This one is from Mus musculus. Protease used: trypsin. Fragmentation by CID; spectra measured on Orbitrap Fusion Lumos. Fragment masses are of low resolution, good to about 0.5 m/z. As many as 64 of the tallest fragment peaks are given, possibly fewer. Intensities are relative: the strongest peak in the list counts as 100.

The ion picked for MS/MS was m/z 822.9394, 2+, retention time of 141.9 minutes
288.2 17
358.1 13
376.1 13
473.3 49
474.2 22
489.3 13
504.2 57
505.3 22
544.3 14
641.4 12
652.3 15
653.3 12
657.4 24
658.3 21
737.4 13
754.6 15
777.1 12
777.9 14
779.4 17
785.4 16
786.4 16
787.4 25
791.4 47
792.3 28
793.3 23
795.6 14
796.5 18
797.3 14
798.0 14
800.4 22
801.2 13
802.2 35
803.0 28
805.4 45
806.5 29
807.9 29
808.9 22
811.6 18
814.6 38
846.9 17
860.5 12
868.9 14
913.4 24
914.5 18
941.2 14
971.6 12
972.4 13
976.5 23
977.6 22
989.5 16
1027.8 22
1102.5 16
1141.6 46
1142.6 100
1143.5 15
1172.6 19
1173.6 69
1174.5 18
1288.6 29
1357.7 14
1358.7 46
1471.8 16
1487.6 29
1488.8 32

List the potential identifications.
{"(tmt)-QDAIQQLDSELR": "very high"}

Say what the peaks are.
y2 = 288.2; y4 = 504.2; y7 = 860.5; y10 = 1172.6; b2 = 473.3; b3 = 544.3; b4 = 657.4; b5 = 785.4; b6 = 913.4; b8 = 1141.6; b10 = 1357.7; y4 iso1 = 505.3; b6 iso1 = 914.5

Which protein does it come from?
Neurofilament heavy polypeptide (Nefh, P19246), residues 359 to 370.

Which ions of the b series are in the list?
b2, b3, b4, b5, b6, b8 and b10.

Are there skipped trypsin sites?
Missed cleavages: none.